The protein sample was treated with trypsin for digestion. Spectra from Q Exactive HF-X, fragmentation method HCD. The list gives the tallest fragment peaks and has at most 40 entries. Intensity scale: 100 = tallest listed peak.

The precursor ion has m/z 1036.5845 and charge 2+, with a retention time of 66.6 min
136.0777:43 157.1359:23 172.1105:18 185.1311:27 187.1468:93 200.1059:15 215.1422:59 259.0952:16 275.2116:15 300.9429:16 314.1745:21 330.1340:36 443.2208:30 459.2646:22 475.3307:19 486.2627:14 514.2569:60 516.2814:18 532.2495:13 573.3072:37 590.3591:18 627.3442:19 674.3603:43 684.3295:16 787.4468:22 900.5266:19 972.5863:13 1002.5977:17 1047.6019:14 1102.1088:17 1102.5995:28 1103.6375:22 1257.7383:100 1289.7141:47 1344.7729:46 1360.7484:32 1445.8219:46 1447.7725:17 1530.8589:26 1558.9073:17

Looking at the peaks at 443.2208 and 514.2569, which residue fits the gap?
Here the gap is 71.0361, a match for alanine (A) with its residue mass of 71.0371.

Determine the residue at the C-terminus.
K = lysine.

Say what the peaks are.
y(5)+	459.2646
y(6)+	516.2814
y(7)+	573.3072
y(8)+	674.3603
y(9)+	787.4468
y(10)+	900.5266
y(11)+	1047.6019
y(13)+	1257.7383
y(14)+	1344.7729
y(15)+	1445.8219
y(16)+	1558.9073
b(2)+	185.1311
b(3)+	314.1745
b(4)+	443.2208
b(5)+	514.2569
b(6)+	627.3442
a(2)+	157.1359
a(5)+	486.2627
int(LT-CO)	187.1468
int(LT)	215.1422
int(EE)	259.0952
int(EEA)	330.1340

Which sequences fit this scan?
AIEEALTSPLFLLTGGPGTGK (confidence 99%)

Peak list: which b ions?
b2, b3, b4, b5 and b6.

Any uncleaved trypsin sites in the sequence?
No missed cleavages.

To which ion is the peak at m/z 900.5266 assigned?
m/z 900.5266 is due to y(10)+, that is, the last 10 residues (LLTGGPGTGK), charge 1+.

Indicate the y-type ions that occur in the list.
y5, y6, y7, y8, y9, y10, y11, y13, y14, y15 and y16.